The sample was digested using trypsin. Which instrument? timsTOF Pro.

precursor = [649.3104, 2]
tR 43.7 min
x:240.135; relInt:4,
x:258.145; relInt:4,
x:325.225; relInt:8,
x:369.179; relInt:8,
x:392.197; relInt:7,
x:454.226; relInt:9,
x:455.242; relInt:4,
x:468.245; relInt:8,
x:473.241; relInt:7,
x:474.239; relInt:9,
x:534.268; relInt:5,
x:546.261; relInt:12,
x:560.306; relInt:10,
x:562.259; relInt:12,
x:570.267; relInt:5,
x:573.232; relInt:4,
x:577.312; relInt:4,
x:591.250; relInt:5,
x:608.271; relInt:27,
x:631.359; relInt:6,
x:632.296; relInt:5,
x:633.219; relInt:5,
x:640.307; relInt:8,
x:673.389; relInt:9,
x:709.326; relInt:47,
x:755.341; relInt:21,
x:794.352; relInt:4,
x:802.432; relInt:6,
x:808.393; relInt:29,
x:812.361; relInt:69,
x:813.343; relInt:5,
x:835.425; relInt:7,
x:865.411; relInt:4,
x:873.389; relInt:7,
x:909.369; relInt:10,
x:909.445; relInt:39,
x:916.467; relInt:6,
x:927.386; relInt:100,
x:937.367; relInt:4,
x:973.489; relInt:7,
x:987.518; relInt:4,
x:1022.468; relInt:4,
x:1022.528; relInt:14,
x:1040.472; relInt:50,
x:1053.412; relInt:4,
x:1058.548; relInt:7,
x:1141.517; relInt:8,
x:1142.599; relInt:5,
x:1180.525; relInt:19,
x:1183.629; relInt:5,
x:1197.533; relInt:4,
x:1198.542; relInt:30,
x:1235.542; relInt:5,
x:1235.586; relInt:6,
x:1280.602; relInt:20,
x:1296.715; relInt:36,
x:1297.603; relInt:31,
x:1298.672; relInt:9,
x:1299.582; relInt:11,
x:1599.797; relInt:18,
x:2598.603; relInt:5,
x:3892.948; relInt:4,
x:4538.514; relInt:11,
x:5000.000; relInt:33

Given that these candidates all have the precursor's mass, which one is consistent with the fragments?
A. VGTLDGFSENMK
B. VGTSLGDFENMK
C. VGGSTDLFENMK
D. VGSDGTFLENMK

A, i.e. VGTLDGFSENMK.

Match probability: 0.99
Fragment matches: 927.386 y8 | 812.361 y7 | 1040.472 y9 | 1297.603 precursor | 1198.542 y11 | 608.271 y5 | 755.341 y6 | 1180.525 y11-H2O | 562.259 y10-H2O^2 | 640.307 precursor-H2O^2 | 468.245 b5-H2O | 1141.517 y10 | 392.197 y3 | 591.250 y5-NH3 | 794.352 y7-H2O | 1022.468 y9-H2O | 240.135 b3-H2O | 258.145 b3